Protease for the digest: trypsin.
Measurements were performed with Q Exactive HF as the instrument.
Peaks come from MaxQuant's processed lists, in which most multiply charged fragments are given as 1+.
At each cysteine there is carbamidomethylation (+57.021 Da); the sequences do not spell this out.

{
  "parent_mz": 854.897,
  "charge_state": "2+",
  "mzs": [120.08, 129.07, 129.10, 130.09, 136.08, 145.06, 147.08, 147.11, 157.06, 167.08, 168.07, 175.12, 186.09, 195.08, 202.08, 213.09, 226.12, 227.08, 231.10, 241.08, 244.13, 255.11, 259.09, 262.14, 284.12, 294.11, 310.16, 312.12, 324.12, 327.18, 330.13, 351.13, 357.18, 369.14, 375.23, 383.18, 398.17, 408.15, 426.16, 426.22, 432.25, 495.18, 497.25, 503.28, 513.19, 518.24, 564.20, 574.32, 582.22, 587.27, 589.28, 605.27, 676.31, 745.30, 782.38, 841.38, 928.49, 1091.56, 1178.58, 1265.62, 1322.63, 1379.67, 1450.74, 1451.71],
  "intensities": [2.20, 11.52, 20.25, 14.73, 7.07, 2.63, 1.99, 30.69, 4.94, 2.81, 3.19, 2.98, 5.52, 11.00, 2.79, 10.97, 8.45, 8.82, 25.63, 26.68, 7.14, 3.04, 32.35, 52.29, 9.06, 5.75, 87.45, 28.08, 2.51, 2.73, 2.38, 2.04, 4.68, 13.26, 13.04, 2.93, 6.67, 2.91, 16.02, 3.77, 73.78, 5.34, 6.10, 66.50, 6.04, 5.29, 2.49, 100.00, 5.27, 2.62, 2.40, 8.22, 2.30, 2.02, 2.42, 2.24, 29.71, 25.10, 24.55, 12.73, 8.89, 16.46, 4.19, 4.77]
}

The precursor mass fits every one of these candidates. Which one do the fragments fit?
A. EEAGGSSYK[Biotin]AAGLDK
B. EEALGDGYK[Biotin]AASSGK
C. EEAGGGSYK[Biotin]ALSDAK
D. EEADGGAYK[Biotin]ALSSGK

Option A: EEAGGSSYK[Biotin]AAGLDK. b and y ions matched in the spectrum: 14 for A, 5 for B, 6 for C and 4 for D.

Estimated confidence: fairly high
Peak assignments:
ion	m/z
y(6)	574.32
y(4)	432.25
y(5)	503.28
y(2)	262.14
b(2)	259.09
y(1)	147.11
y(7)	928.49
b(3)-H2O	312.12
b(2)-H2O	241.08
a(2)	231.10
y(8)	1091.56
y(9)	1178.58
y(1)-H2O	129.10
y(12)	1379.67
b(5)-H2O	426.16
y(1)-NH3	130.09
b(4)-H2O	369.14
y(3)	375.23
y(10)	1265.62
int(AG)	129.07
y(11)	1322.63
int(SYK[Biotin])	605.27
y(2)-H2O	244.13
Imm-Y	136.08
int(K[Biotin]AA)	497.25
b(6)-H2O	513.19
int(AGG)	186.09
int(YK[Biotin])	518.24
int(AGLD)	357.18
int(K[Biotin]A)	426.22
int(GGS)	202.08
int(GS)	145.06
int(SYK[Biotin]-H2O)	587.27
int(YK[Biotin]A)	589.28
b(3)	330.13
int(SYK[Biotin]A)	676.31